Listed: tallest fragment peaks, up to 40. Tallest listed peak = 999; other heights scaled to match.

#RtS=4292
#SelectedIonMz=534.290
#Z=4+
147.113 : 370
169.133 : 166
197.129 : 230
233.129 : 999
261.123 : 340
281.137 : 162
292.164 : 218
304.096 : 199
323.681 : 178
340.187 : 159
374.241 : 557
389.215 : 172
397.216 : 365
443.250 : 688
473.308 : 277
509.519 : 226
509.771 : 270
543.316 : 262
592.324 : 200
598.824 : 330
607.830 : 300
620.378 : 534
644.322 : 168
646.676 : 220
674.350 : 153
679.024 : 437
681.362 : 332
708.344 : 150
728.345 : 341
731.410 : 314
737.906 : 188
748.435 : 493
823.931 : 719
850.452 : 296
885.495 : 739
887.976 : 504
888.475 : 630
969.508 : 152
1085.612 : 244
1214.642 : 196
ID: VPYKGDLFESIHQFVGGLK (99%)
Modified residues: none | Calculated mass: 2133.1259 Da | Intensity explained: 83% | Bond coverage: 14 of 18 | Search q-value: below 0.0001 | Precursor neutral mass: 2133.131 Da
Fragment annotation: 147.113 (y1), 374.241 (y4), 473.308 (y5), 620.378 (y6), 748.435 (y7), 885.495 (y8), 443.250 (y8++), 1085.612 (y10), 1214.642 (y11), 607.830 (y11++), 681.362 (y12++), 737.906 (y13++), 823.931 (y15++), 887.976 (y16++), 592.324 (y16+++), 969.508 (y17++), 646.676 (y17+++), 679.024 (y18+++), 509.519 (y18++++), 197.129 (b2), 731.410 (y7-NH3), 598.824 (y11-H2O++), 169.133 (a2), 233.129 (int PY-CO), 261.123 (int PY), 292.164 (int YK), 389.215 (int PYK), 674.350 (int PYKGDL), 509.771 (y18++++ isotope), 888.475 (y16++ isotope)

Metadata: Derived from Maribacter sp. MAR_2009_72. Sample conditions: strain: MAR_2009_72 (DSM 29384); material: cells; medium: HaHa_100V with 0.3 g/L casamino acids; treatment: galactose; dose: 2 g/L; time: harvest at OD600 0.25. The proteins underwent trypsin digestion. Recorded with HCD fragmentation (instrument: Q Exactive HF).